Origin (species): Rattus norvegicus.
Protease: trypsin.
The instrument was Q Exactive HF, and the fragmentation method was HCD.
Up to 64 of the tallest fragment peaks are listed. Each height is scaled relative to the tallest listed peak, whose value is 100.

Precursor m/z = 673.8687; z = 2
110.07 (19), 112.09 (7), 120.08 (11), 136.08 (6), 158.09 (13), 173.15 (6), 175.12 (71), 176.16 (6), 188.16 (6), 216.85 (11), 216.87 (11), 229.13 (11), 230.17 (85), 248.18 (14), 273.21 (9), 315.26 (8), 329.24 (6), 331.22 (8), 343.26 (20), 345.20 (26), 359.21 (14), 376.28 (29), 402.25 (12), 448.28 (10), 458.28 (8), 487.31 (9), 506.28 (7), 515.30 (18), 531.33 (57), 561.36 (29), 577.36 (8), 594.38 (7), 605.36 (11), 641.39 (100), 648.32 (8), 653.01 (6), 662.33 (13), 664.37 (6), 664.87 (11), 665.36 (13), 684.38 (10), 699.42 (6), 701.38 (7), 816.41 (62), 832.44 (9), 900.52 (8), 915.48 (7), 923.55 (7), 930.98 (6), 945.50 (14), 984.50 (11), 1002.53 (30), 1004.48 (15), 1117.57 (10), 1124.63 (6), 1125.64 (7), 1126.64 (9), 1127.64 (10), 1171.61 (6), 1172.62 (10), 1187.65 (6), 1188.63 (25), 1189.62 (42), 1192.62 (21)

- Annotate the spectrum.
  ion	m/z
y_1 +R	175.12
y_5	531.33
y_7 +WD	832.44
b_1 +[TMT6plex]-D	345.20
b_3 +GI	515.30
b_4 +W	701.38
b_5 +D	816.41
b_6 +V	915.48
b_9 +SVA	1172.62
y_1-NH3	158.09
y_2-NH3	229.13
b_7-H2O	984.50
a_3	487.31
parent-H2O 2+	664.87
parent-NH3 2+	665.36
Imm-R-NH3	112.09
whole tag	230.17

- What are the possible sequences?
  [TMT6plex]-DGIWDVSVAR, near certain